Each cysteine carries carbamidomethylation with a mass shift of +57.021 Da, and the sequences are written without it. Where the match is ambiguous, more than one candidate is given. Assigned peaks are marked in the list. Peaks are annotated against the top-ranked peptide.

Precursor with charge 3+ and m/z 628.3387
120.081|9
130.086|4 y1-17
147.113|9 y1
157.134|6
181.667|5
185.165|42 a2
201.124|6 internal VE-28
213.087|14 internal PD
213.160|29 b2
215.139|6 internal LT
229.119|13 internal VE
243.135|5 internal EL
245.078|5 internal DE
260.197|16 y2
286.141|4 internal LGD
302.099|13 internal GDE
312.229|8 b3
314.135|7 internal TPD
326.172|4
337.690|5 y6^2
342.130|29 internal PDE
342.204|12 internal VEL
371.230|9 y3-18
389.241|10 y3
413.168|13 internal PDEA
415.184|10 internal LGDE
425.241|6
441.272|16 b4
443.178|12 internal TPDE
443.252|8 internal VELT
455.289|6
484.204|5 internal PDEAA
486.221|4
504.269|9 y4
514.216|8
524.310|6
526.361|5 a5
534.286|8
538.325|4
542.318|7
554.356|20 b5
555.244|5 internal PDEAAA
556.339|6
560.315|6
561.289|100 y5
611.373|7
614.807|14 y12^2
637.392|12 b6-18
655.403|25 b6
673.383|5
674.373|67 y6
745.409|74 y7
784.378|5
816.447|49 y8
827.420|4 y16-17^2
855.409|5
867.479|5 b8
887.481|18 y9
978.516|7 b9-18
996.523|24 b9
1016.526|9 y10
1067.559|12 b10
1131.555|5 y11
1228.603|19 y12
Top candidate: LVVELTPDEAAALGDELK, firm, 99%
Chemical formula: C83H139N19O30
Calculated monoisotopic mass: 1881.9935 Da
Precursor error: +0.4 ppm
Organism: Mycobacterium tuberculosis
Precursor neutral mass: 1881.994 Da
Stretches of unproven order: L1-V2

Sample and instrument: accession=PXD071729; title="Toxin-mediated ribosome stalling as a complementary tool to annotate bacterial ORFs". Sample species: Mycobacterium tuberculosis H37Rv. The protease here was trypsin. Measured on Orbitrap Eclipse.